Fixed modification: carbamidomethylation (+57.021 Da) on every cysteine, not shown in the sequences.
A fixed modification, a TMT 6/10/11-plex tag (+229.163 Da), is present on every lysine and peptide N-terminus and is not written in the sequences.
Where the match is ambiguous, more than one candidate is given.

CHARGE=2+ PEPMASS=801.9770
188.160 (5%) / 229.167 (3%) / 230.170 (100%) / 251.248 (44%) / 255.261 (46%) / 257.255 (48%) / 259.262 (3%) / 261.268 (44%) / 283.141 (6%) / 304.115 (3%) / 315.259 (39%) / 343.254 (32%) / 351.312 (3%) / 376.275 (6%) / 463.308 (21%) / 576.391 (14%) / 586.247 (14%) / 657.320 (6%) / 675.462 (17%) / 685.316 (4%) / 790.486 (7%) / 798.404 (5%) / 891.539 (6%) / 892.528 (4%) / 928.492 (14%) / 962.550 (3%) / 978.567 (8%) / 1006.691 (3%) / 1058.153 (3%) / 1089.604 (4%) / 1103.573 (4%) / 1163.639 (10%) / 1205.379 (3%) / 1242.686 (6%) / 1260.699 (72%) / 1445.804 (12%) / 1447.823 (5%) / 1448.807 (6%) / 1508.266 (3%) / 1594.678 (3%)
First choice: IPGQSTDVLSK
Certainty: 99%
Modifications: only the fixed ones; Theoretical neutral mass: 1601.9394 Da; Matched intensity: 59%; From protein: omega-amidase (MGAL_10B002914, A0A8B6EJM8); Residues: 60-70; Species: Mytilus galloprovincialis
Identified fragments: 230.170 tag ion, 1260.699 y10, 315.259 a1, 343.254 b1, 463.308 y2, 675.462 y4, 586.247 PGQSTD internal, 576.391 y3, 928.492 b7, 1163.639 y9, 978.567 y7, 790.486 y5, 1242.686 y10-H2O, 376.275 y1, 891.539 y6, 283.141 PGQ internal, 1089.604 y8-NH3, 304.115 STD internal

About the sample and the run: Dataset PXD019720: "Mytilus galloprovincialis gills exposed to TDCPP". Derived from Mytilus galloprovincialis. Sample conditions: run type: fraction series; material: gills; mixed conditions: control, solvent control (acetone) and TDCPP 10 µg/L at 7 and 28 days; extract: high pH reversed-phase peptide fraction; fraction: fraction 5. The proteins were cleaved with trypsin. The instrument used was LTQ Orbitrap Elite.